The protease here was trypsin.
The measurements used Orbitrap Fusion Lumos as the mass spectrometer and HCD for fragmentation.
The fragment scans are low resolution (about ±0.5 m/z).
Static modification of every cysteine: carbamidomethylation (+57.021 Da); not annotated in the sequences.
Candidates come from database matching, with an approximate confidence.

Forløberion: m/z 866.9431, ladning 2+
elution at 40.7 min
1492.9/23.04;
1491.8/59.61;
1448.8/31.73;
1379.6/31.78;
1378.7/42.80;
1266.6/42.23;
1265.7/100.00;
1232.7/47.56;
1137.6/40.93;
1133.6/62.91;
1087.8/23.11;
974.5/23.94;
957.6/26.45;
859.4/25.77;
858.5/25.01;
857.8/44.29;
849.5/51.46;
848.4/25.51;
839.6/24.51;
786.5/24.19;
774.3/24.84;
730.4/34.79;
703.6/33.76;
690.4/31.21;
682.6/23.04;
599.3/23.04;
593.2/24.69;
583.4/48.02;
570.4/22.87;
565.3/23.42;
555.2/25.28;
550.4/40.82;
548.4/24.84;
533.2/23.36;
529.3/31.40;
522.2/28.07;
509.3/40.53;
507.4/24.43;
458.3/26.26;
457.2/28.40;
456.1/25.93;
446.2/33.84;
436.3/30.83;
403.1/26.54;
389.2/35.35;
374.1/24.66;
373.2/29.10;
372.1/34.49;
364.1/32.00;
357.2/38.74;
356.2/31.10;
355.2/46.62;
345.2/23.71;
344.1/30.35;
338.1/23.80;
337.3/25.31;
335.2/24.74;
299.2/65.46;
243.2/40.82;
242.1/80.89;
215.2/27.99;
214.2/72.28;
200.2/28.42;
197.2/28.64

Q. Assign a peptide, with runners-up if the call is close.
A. QILLGAYDEFFTTSK
Probability correct: 99%

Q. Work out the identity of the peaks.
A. a2 = 214.2, b2 = 242.1, y3 = 335.2, b3-H2O = 337.3, b3 = 355.2, y4 = 436.3, b5-H2O = 507.4, y5-H2O = 565.3, y5 = 583.4, y6 = 730.4, prec-H2O^2 = 857.8, y7 = 859.4, y8 = 974.5, b10-NH3 = 1133.6, y9 = 1137.6, y11 = 1265.7, y11 isotope = 1266.6, y12 = 1378.7, y12 isotope = 1379.6, y13 = 1491.8, y13 isotope = 1492.9